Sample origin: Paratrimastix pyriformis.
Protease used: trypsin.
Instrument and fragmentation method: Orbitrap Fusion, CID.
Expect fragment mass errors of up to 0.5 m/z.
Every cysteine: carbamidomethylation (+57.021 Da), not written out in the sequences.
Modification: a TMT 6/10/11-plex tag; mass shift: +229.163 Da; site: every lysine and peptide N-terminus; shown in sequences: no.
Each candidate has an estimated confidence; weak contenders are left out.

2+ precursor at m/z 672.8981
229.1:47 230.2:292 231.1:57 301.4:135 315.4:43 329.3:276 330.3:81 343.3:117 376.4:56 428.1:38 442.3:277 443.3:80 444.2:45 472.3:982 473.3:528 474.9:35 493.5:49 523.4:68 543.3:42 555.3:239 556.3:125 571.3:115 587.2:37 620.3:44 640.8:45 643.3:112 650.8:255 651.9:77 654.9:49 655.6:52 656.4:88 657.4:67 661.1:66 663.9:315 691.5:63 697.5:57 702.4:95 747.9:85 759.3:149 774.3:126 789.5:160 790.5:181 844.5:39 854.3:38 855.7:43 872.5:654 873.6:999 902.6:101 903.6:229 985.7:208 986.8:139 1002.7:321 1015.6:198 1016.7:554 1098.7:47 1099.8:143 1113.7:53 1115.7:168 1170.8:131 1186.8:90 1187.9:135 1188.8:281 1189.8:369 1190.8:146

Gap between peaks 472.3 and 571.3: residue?
Observed 99.0, residue mass 99.1, matched to valine (V).

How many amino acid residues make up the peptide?
10 residues long.

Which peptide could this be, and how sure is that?
LEVMGILQGR
Confidence: 99%

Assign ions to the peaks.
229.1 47 unassigned
230.2 292 unassigned
231.1 57 unassigned
301.4 135 unassigned
315.4 43 a1
329.3 276 unassigned
330.3 81 unassigned
343.3 117 b1
376.4 56 unassigned
428.1 38 unassigned
442.3 277 unassigned
443.3 80 unassigned
444.2 45 unassigned
472.3 982 b2
473.3 528 unassigned
474.9 35 unassigned
493.5 49 unassigned
523.4 68 unassigned
543.3 42 a3
555.3 239 unassigned
556.3 125 unassigned
571.3 115 b3
587.2 37 unassigned
620.3 44 unassigned
640.8 45 unassigned
643.3 112 y6
650.8 255 unassigned
651.9 77 unassigned
654.9 49 unassigned
655.6 52 unassigned
656.4 88 unassigned
657.4 67 unassigned
661.1 66 unassigned
663.9 315 parent-H2O(2+)
691.5 63 unassigned
697.5 57 unassigned
702.4 95 b4
747.9 85 unassigned
759.3 149 b5
774.3 126 y7
789.5 160 unassigned
790.5 181 unassigned
844.5 39 a6
854.3 38 unassigned
855.7 43 unassigned
872.5 654 b6
873.6 999 y8
902.6 101 unassigned
903.6 229 unassigned
985.7 208 b7
986.8 139 b7 13C
1002.7 321 y9
1015.6 198 unassigned
1016.7 554 unassigned
1098.7 47 unassigned
1099.8 143 unassigned
1113.7 53 b8
1115.7 168 unassigned
1170.8 131 b9
1186.8 90 unassigned
1187.9 135 unassigned
1188.8 281 unassigned
1189.8 369 unassigned
1190.8 146 unassigned

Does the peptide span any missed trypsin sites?
Missed sites: 0.

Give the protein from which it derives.
COP9 signalosome complex subunit 5 (PAPYR_10535, A0ABQ8U5U2), residues 60 to 69.

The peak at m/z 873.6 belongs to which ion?
m/z 873.6 represents y8, namely the last 8 residues (VMGILQGR), charge 1+.

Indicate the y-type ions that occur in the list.
y6, y7, y8 and y9.